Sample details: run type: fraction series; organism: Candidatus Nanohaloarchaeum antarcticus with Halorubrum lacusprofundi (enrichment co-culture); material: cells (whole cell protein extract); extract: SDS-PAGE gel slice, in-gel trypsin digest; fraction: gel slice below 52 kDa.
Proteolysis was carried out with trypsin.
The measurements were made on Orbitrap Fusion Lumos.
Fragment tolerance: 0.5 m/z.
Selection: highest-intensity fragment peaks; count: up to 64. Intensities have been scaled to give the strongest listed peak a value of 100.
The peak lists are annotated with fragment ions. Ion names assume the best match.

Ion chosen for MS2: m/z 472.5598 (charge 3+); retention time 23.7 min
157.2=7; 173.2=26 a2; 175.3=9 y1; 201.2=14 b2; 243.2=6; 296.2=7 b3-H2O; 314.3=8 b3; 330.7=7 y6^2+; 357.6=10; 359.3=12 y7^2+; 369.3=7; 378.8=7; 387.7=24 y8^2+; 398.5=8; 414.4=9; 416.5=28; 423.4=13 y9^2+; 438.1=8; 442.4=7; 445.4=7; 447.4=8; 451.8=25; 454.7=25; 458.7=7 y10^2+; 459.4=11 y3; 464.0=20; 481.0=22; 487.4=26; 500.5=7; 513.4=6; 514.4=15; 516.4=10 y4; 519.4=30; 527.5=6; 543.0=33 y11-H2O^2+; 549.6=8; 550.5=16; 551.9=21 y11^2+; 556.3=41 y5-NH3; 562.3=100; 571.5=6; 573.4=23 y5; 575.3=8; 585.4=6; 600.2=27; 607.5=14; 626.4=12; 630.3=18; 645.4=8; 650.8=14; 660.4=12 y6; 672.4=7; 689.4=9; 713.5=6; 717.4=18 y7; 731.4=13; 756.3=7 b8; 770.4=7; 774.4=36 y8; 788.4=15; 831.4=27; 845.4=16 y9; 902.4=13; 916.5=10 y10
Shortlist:
1) EAIE(cam)AAGGSGGFHR [0.40]
2) EAIEAAGGSGGFH(cam)R [0.30]
The doubt is over which residue is modified.